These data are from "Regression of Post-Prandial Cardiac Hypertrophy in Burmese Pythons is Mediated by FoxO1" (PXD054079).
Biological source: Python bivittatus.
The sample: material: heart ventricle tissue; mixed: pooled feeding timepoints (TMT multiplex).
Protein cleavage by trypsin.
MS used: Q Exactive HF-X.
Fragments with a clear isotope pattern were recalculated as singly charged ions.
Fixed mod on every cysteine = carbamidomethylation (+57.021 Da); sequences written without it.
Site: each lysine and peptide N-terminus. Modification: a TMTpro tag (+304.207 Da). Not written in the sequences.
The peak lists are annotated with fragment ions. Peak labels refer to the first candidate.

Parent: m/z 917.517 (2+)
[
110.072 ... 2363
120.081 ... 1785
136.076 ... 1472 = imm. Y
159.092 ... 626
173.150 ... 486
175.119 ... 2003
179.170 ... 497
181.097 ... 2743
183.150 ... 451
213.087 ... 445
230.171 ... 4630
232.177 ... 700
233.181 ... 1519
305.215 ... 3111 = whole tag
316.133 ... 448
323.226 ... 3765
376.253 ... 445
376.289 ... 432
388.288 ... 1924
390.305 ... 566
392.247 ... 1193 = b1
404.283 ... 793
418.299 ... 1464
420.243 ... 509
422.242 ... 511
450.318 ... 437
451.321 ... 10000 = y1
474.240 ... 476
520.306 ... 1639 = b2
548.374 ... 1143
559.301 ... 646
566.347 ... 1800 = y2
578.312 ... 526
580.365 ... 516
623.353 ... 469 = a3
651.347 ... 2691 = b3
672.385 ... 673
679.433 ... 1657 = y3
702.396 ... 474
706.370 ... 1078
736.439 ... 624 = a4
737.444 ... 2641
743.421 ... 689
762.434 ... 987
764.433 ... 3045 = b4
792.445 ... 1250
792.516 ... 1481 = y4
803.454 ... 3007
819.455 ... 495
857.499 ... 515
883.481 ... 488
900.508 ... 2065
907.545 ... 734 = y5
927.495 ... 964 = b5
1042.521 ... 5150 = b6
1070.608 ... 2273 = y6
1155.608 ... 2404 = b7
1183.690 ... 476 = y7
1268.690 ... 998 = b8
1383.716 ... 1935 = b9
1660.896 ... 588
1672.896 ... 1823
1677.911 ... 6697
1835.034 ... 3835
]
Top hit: SQMIYDIIDK
Match probability: 0.99
Chemical formula: C70[13C]14H138N14[15N]4O24S
Theoretical neutral mass: 1833.0203 Da
Intensity explained: 42%
Backbone bonds with an ion: 9 of 9
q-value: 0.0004
From protein: Phosphoserine aminotransferase (PSAT1, A0A9F2R603)
Location: 275-284
Neutral mass: 1833.019 Da